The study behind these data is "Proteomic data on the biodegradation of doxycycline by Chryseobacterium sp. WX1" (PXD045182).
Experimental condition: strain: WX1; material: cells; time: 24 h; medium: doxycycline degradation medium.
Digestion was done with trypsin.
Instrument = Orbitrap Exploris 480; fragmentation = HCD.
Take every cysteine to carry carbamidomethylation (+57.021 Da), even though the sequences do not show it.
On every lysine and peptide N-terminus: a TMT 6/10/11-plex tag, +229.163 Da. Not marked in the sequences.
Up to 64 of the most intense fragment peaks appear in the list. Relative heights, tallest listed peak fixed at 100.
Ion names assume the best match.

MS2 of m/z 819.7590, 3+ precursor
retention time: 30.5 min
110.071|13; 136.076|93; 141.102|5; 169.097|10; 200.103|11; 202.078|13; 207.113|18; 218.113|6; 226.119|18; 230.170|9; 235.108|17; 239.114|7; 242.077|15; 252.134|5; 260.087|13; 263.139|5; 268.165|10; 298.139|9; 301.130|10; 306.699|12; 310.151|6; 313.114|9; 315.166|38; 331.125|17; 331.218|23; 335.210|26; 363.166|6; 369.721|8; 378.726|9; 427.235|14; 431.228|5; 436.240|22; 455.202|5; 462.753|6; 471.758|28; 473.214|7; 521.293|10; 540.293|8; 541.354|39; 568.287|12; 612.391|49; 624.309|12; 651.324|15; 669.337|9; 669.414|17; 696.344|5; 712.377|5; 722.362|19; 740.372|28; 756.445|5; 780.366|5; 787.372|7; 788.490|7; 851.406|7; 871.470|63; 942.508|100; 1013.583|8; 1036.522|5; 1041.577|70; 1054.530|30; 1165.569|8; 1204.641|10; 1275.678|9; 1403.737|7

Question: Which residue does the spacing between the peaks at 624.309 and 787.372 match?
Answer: Observed 163.063, residue mass 163.063, matched to tyrosine (Y).

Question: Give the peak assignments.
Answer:
mz,ion
218.113,y2 +QA
315.166,y3 +P
624.309,y6 +HTA
787.372,y7 +Y
1054.530,y10 +PAV
851.406,y16(2+)
331.218,b1 +T
541.354,b3 +PL
612.391,b4 +A
669.414,b5 +G
756.445,b6 +S
871.470,b7 +D
942.508,b8 +A
1041.577,b9 +V
1204.641,b10 +Y
1275.678,b11 +A
1403.737,b12 +Q
200.103,y2-18
298.139,y3-17
1165.569,y11-17
1013.583,a9
141.102,int(PA-28)
169.097,int(PA)
207.113,int(YA-28)
226.119,int(QP)
235.108,int(YA)
239.114,int(HT)
242.077,int(GSD-18)
260.087,int(GSD)
263.139,int(VY)
268.165,int(PAV)
301.130,int(YH)
310.151,int(HTA)
331.125,int(AGSD)
363.166,int(YAQ)
431.228,int(PAVY)
473.214,int(YHTA)
568.287,int(PAVYH)
669.337,int(PAVYHT)
110.071,immonium H
136.076,immonium Y
230.170,cleaved tag

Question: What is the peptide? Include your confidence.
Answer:
#1 TPLAGSDAVYAQPAVYHTAPQA (prob. 0.99)

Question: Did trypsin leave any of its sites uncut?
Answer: Count: 0.